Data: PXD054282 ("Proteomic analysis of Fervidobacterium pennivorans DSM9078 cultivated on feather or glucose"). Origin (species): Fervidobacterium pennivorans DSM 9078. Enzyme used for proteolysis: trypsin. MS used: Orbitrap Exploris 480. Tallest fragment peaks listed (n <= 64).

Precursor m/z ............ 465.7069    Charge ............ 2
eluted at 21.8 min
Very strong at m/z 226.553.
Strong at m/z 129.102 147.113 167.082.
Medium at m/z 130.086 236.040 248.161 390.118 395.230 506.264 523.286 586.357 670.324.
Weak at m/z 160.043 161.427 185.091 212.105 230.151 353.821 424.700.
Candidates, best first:
1. EMM[+15.9949]QFTK, 99%
Share of listed intensity explained: 50%
Protein's organism: Fervidobacterium pennivorans
Precursor neutral mass: 929.399 Da
Ion assignments:
mz,ion
147.113,y1
248.161,y2
395.230,y3
523.286,y4
670.324,y5
129.102,y1-H2O
130.086,y1-NH3
230.151,y2-H2O
506.264,y4-NH3
390.118,b3-H2O